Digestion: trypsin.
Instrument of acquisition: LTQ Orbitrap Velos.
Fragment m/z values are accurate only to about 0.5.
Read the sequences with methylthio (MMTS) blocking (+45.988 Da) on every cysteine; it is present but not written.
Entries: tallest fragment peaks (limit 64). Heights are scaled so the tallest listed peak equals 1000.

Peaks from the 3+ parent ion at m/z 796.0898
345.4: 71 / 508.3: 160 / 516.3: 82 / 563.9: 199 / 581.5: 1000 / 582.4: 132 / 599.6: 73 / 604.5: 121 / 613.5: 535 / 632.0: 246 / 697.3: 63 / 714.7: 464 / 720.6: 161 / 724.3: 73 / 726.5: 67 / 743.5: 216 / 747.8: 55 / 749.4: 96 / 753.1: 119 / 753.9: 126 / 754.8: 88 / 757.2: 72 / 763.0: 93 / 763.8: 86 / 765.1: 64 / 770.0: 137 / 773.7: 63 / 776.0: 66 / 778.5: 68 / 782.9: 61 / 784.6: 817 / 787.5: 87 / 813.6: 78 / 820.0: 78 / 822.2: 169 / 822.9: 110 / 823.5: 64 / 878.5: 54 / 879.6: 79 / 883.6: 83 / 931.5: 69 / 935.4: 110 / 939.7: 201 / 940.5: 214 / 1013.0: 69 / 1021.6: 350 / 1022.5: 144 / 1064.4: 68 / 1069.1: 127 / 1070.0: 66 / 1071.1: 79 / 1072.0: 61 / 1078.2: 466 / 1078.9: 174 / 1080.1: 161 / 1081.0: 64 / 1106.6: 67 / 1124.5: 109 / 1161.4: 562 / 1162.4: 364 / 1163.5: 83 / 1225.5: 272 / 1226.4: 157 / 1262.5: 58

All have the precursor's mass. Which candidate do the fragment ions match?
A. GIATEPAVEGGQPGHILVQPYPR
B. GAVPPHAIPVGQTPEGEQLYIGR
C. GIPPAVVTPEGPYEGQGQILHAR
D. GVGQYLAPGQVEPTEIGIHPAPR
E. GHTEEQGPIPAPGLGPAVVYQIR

GAVPPHAIPVGQTPEGEQLYIGR, choice B.

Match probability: 0.99
Fragment annotation: 581.5: y10++; 1161.4: y10; 613.5: b13++; 1078.2: b21++; 1162.4: y10 isotope; 1021.6: b20++; 1225.5: b13; 632.0: y11++; 743.5: b8; 939.7: b10; 720.6: y20+++; 508.3: y4; 1226.4: b13 isotope; 1069.1: b21-H2O++; 604.5: b13-H2O++ or y5-NH3; 822.9: y15++; 935.4: y8; 1124.5: b12; 749.4: y6; 883.6: b18++; 1071.1: y20-H2O++; 724.3: y13++; 1064.4: y9; 1262.5: y11; 878.5: y7